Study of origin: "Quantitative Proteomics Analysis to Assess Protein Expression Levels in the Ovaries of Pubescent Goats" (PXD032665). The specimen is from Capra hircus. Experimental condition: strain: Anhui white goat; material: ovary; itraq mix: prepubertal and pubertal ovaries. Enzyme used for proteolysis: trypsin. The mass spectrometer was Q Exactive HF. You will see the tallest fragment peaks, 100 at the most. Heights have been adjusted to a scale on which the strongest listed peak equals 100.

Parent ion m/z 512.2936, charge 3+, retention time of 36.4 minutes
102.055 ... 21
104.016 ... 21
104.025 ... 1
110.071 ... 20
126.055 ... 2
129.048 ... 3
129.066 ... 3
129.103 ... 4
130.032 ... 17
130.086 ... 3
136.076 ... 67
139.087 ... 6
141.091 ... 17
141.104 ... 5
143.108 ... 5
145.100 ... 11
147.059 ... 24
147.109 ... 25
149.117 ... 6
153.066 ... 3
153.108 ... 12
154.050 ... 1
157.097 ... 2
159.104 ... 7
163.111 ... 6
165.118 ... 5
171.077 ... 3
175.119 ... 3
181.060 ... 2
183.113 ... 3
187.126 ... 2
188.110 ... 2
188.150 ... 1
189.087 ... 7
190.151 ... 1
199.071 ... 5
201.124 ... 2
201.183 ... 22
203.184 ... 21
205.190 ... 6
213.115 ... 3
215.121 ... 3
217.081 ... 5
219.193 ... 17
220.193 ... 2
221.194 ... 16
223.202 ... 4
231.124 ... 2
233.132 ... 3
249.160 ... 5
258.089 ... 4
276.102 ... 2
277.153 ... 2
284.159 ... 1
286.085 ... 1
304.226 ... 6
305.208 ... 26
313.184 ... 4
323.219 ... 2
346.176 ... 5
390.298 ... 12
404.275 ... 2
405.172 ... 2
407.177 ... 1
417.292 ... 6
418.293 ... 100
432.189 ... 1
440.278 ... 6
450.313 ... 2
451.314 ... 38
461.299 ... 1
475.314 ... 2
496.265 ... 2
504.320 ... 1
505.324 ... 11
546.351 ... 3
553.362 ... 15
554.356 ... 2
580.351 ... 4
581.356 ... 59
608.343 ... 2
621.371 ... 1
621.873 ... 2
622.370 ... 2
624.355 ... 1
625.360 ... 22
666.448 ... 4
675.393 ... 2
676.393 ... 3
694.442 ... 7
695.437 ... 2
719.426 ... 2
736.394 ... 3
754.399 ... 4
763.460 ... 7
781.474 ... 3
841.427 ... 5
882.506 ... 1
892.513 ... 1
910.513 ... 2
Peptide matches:
1. [+304.2054]-IYLSEC[+71.0371]K[+304.2054] (highly likely)
Chemical formula: C55[13C]14H115N15[15N]2O19S
Precursor error: -6.3 ppm
Matched intensity: 51%
Backbone bonds with an ion: 6 of 6
Protein match: Plasminogen (PLG, A0A452E7A0)
Species: Capra hircus
Marked peaks:
y(1): 451.314
y(2): 625.360
y(2)^2+: 313.184
y(3): 754.399
y(4): 841.427
b(1): 418.293
b(2): 581.356
b(3): 694.442
b(4): 781.474
b(5): 910.513
y(3)-H2O: 736.394
b(4)-H2O: 763.460
b(5)-H2O: 892.513
a(1): 390.298
a(2): 553.362
a(3): 666.448
internal-LS-H2O: 183.113
internal-SE-CO: 189.087
internal-SE-H2O: 199.071
internal-LS: 201.124
internal-SE: 217.081
internal-YL-CO: 249.160
internal-YL: 277.153
imm E: 102.055
imm Y: 136.076
intact tag: 305.208